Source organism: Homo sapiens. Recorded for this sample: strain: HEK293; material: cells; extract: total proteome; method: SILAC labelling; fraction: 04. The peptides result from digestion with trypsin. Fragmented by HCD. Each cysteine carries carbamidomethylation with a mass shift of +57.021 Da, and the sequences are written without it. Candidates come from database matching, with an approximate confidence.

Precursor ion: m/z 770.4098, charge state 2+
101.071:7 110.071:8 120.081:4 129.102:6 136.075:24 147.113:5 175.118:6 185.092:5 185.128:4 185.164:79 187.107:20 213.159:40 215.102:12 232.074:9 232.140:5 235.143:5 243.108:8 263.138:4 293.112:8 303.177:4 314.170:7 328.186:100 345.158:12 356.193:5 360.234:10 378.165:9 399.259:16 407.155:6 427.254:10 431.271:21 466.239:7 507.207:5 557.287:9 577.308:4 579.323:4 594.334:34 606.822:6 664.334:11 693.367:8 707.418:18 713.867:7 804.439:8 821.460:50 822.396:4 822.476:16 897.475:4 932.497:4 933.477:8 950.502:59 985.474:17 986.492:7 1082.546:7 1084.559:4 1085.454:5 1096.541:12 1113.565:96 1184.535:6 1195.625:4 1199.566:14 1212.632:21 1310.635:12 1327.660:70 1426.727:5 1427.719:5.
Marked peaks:
* 129.102 = y1-H2O
* 136.075 = Imm-Y
* 147.113 = y1
* 185.164 = a2
* 187.107 = int VD-CO
* 213.159 = b2
* 215.102 = int VD
* 235.143 = int VY-CO
* 263.138 = int VY
* 293.112 = int YE
* 314.170 = int VDV
* 328.186 = b3
* 360.234 = y3
* 378.165 = int DVY
* 399.259 = a4
* 407.155 = int YEN
* 427.254 = b4
* 431.271 = y4
* 507.207 = int DVYE
* 557.287 = y9 2+
* 577.308 = y5-NH3
* 594.334 = y5
* 606.822 = y10 2+
* 664.334 = y11 2+
* 707.418 = y6
* 713.867 = y12 2+
* 804.439 = y7-NH3
* 821.460 = y7
* 932.497 = y8-H2O
* 933.477 = y8-NH3
* 950.502 = y8
* 1096.541 = y9-NH3
* 1113.565 = y9
* 1212.632 = y10
* 1310.635 = y11-NH3
* 1327.660 = y11
* 1426.727 = y12
* 1427.719 = y12 isotope
What it could be:
1. IVDVYENLYAGRK [99%]
Mods: none
Formula: C70H110N18O21
Calculated monoisotopic mass: 1538.8093 Da
Error: -2.8 ppm
Matched intensity: 82%
Source protein: MAP kinase-activated protein kinase 2 (MAPKAPK2, P49137)
Observed mass: 1538.805 Da
Residues whose order the peaks leave open: G11-R12